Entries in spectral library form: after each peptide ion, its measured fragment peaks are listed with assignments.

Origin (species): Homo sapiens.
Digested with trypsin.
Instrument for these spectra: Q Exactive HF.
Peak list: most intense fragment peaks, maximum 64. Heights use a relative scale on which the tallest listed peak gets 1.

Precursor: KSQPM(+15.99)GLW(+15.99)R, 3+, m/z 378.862
84.045:0.056 = imm. Q-NH3
84.081:0.660 = imm. K-NH3
86.091:0.051
86.097:1.000 = imm. L/I
86.235:0.037
104.053:0.180 = imm. M
105.066:0.052
110.072:0.050
112.087:0.053 = imm. R-NH3
120.081:0.185
129.103:0.311
130.086:0.047
136.075:0.146
143.117:0.426 = int(GL-CO)
147.112:0.163
158.092:0.037 = y1-NH3
171.113:0.132 = int(GL)
173.127:0.039
175.087:0.071
175.119:0.485 = y1
180.095:0.150
181.134:0.135
195.112:0.068
199.108:0.040 = b2-NH3
201.098:0.141
212.139:0.056
216.098:0.190 = int(SQ)
244.165:0.354
245.097:0.040 = int(PM(+15.99))
248.648:0.063
302.116:0.060 = int(PM(+15.99)G)
302.446:0.100
325.189:0.046
326.185:0.061 = b3-H2O
327.164:0.139 = b3-NH3
341.171:0.064
341.216:0.038
342.157:0.058
344.192:0.555 = b3
359.182:0.778 = y2-H2O
364.196:0.058
375.178:0.046
377.193:0.294 = y2
424.226:0.052
441.245:0.423 = b4
490.276:0.045 = y3
545.281:0.056
547.299:0.615 = y4
561.274:0.046
563.293:0.288
585.361:0.177
627.292:0.044 = b6-H2O
628.280:0.047 = b6-NH3
630.328:0.046
645.302:0.245 = b6
658.328:0.055
694.336:0.047 = y5
727.392:0.130 = y6-CH4SO
Probability: 90%

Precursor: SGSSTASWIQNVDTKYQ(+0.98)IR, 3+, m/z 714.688
157.097:0.115
159.091:0.708 = imm. W
171.077:0.126
175.119:0.428 = y1
178.053:0.443
199.108:0.115
210.026:0.510
214.082:0.279 = b3-H2O
232.093:0.365 = b3
242.150:0.135 = int(IQ)
244.166:0.240
246.124:0.142
249.124:0.125
258.111:0.109
266.124:0.327
272.175:0.123
274.121:0.536
288.203:0.555 = y2
301.115:0.236 = b4-H2O
331.198:0.405
366.141:0.130
384.150:0.139
417.244:0.114 = y3
418.228:0.260
428.184:0.126
455.188:0.231
497.210:0.103
565.296:0.133
580.315:0.422 = y4
606.325:0.368
607.323:0.411
620.283:0.244
624.318:0.270 = y10-H2O(2+)
624.820:0.284 = y10-NH3(2+)
633.323:0.137 = y10(2+)
633.831:0.250
647.315:0.123
648.317:0.312
650.327:0.328
686.354:0.137
689.868:0.623 = y11(2+)
708.397:0.133 = y5
719.377:0.106
745.298:0.104
767.350:0.146
768.337:0.269
782.908:0.381 = y12(2+)
809.453:0.494 = y6
810.426:0.120
826.421:0.854 = y13(2+)
861.948:0.604 = y14(2+)
879.431:0.145
912.468:0.532 = y15(2+)
924.483:0.957 = y7
956.485:0.242
1023.541:0.404 = y8
1120.567:0.107 = y9-NH3
1137.593:0.743 = y9
1149.553:0.106
1248.614:0.392 = y10-NH3
1249.634:0.105
1265.649:1.000 = y10
1378.725:0.358 = y11
1379.746:0.220
Probability: 99%

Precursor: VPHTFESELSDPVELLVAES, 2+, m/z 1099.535
155.081:0.076
168.065:0.397
169.133:0.355 = a2
171.112:0.146 = int(VA)
175.118:0.177
186.075:0.136
187.143:0.162
197.128:0.260 = b2
201.123:0.122 = int(LS)
204.086:0.581
213.160:0.119 = int(LV)
215.138:0.128
217.081:0.149 = y2-H2O
223.107:0.078
228.134:0.114
244.092:0.134
272.170:0.139
274.090:0.153
302.447:0.128
312.155:0.077 = int(DPV)
326.170:0.595 = int(PVE)
341.217:0.149
366.139:0.338
414.271:0.123
439.255:0.361 = int(PVEL)
440.207:0.141
552.334:0.168 = int(PVELL)
554.274:0.122
670.311:0.210 = b12(2+)
711.345:0.137 = b6
719.839:0.181 = b13(2+)
725.825:0.127
734.831:0.508
741.362:0.129
754.394:0.077
775.370:0.235 = b14-H2O(2+)
775.855:0.117
782.372:0.153
784.363:0.954 = b14(2+)
791.374:0.509
828.357:0.124
831.897:0.185 = b15-H2O(2+)
840.904:0.695 = b15(2+)
847.919:0.209
888.440:0.075 = b16-H2O(2+)
897.447:0.281 = b16(2+)
927.418:0.172 = b8
941.427:0.127
1028.465:0.145
1040.501:0.258 = b9
1046.457:0.190
1127.527:0.219 = b10
1143.500:0.354
1224.559:0.208 = b11-H2O
1242.564:1.000 = b11
1313.609:0.141
1336.649:0.105
1339.606:0.130 = b12
1438.681:0.191 = b13
1567.713:0.267 = b14
1605.769:0.075
1680.789:0.202 = b15
1681.817:0.125
1793.880:0.179 = b16
Probability: 90%

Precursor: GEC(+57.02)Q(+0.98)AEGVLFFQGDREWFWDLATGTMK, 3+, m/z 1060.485
244.165:0.112
256.092:0.125
262.084:0.121 = int(EC(+57.02)-CO)
272.070:0.127 = int(EC(+57.02)-H2O)
272.170:0.116
278.153:0.157 = y2
289.096:0.240
290.080:0.406 = int(EC(+57.02))
347.101:0.512 = b3
361.117:0.370 = int(C(+57.02)Q(+0.98)A)
379.200:0.098 = y3
385.134:0.114
436.221:0.275 = y4
454.302:0.107
476.145:0.129 = b4
529.172:0.136 = b5-H2O
537.270:0.408 = y5
547.182:0.153 = b5
608.306:0.293 = y6
714.321:0.107
721.390:0.602 = y7
821.394:0.135
827.404:0.194
832.314:0.101 = b8
836.419:0.264 = y8
906.921:0.143 = y15(2+)
907.421:0.211 = y15(2+) iso1
913.481:0.098
940.495:0.132
970.948:0.142 = y16(2+)
1022.498:0.304 = y9
1044.485:0.329 = y17(2+)
1069.522:0.173
1118.028:0.518 = y18(2+)
1129.539:0.104
1169.575:0.245 = y10
1174.572:0.830 = y19(2+)
1176.539:0.159
1195.611:0.118
1224.107:0.201 = y20(2+)
1244.112:0.186
1252.604:0.864 = y21(2+)
1308.630:0.169
1309.114:0.150
1317.127:0.553 = y22(2+)
1335.623:0.106
1352.645:0.532 = y23(2+)
1353.144:1.000 = y23(2+) iso1
1409.137:0.153
1417.165:0.314 = y24(2+)
1418.118:0.263
1426.696:0.152
1427.700:0.161
1498.135:0.130
1627.723:0.105
1628.724:0.115
1640.796:0.131 = y13
1641.778:0.124
1783.827:0.126
1812.824:0.113 = y15
1824.964:0.117
1825.948:0.174
1831.849:0.122
1913.876:0.102
Probability: 99%